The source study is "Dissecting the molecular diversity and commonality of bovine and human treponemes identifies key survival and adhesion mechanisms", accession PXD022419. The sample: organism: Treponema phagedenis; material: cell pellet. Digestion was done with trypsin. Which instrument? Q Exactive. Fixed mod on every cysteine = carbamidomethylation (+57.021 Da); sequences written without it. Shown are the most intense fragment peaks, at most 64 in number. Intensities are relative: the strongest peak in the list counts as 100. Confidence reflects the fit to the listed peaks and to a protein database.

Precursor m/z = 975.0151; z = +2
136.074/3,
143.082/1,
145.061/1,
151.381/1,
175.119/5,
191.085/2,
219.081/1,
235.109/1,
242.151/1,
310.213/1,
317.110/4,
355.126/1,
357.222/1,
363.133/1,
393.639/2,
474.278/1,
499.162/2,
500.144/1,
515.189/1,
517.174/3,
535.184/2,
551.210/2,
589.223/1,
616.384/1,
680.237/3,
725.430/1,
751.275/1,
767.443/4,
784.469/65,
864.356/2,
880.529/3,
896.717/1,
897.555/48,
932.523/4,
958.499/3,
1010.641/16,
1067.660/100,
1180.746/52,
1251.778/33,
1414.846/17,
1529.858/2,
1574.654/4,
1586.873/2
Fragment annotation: 175.119: y1, 616.384: y5, 784.469: y7, 897.555: y8, 1010.641: y9, 1067.660: y10, 1180.746: y11, 1251.778: y12, 1414.846: y13, 219.081: b2, 363.133: b4, 535.184: b6, 767.443: y7-NH3, 880.529: y8-NH3, 517.174: b6-H2O, 680.237: b7-H2O, 751.275: b8-H2O, 864.356: b9-H2O, 191.085: a2, 145.061: internal-GS, 235.109: internal-YA, 242.151: internal-ALG, 317.110: internal-GSGD, 136.074: imm Y
Ranked matches:
#1 SMGSGDYALGILPATNLLR (secure, 99%)
Molecular formula: C85H141N23O27S | Theoretical neutral mass: 1948.0088 Da | Mass error: +3.5 ppm | Bonds covered: 11 of 18 | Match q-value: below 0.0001 | From protein: DUF4432 family protein (FUT82_16885, A0A0B7GT34) | Location: 293-311 | Precursor neutral mass: 1948.016 Da | Residues the ladder does not order: S1-M2, G3-S4, G5-D6, P13-A14, T15-L18